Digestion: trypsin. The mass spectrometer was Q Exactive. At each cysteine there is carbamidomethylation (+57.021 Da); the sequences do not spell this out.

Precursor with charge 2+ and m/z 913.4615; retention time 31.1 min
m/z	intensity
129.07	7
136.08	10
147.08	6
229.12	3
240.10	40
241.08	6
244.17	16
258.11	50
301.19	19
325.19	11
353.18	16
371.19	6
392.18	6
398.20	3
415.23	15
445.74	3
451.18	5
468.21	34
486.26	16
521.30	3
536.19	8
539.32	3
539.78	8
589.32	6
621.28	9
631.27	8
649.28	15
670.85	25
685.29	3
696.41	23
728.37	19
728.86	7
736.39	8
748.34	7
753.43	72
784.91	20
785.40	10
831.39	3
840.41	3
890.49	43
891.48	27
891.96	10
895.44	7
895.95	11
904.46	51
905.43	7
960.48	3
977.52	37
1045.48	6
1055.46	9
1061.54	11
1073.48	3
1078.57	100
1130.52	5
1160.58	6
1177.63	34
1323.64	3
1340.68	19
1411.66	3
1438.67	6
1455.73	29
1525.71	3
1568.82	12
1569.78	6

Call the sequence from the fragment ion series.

Neutral mass 1824.908 Da (precursor m/z 913.4615, 2+).

With water plus a proton (19.018) as the starting point, the y ladder from the C-terminus reads:
y2 244.17: +225.15 = a gap that fits K + P (order open)
y3 301.19: +57.02 = G
y4 415.23: +114.04 = N
y5 486.26: +71.03 = A
y7 696.41: +210.15 = a gap that fits L/I + P (order open)
y8 753.43: +57.02 = G
y9 890.49: +137.06 = H
y10 977.52: +87.03 = S
y11 1078.57: +101.05 = T
y12 1177.63: +99.06 = V
y13 1340.68: +163.05 = Y
Taking the last y ion from MH+ leaves 485.24 = a gap (residues unknown)

b series, N-terminal residue first, counted from a proton (1.007):
b2 258.11: +257.10 = a gap that fits A + W, or C(+57.02) + P, or E + Q (order open)
b3 371.19: +113.08 = L/I
b5 649.28: +278.09 = a gap that fits D + Y, or F + M, or M + M(+15.99) (order open)
b6 748.34: +99.06 = V
b(n) 1073.48: +325.14 = a gap (residues unknown)
b(n) 1130.52: +57.04 = G

Between the cleavages of b 371.19 and y 1340.68, by the precursor mass: 115.05 = D

Result: [257.10]LDYVTSHG[210.15]ANG[225.15], incomplete where a mass is shown. L = Leu or Ile.

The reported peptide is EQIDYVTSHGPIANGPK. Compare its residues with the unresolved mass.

Gap 257.10 -> EQ (257.101)
Gap 210.15 -> PI (210.137)
Gap 225.15 -> PK (225.148)
Its calculated mass is 1824.901 Da, and the precursor gives 1824.908.

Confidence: 0.99
Identified fragments:
ion	m/z
y2	244.17
y3	301.19
y4	415.23
y5	486.26
y7	696.41
y8	753.43
y9	890.49
y9++	445.74
y10	977.52
y11	1078.57
y11++	539.78
y12	1177.63
y12++	589.32
y13	1340.68
y13++	670.85
y14	1455.73
y14++	728.37
y15	1568.82
y15++	784.91
b2	258.11
b3	371.19
b5	649.28
b6	748.34
b9	1073.48
b10	1130.52
b13	1411.66
b14	1525.71
b16++	840.41
y4-NH3	398.20
y8-NH3	736.39
y10-NH3	960.48
y11-NH3	1061.54
y12-NH3	1160.58
b2-H2O	240.10
b2-NH3	241.08
b3-H2O	353.18
b4-H2O	468.21
b5-H2O	631.27
b7-H2O	831.39
b9-H2O	1055.46
b12-NH3	1323.64
precursor-H2O++	904.46
internal ID	229.12
internal IDY	392.18
immonium Y	136.08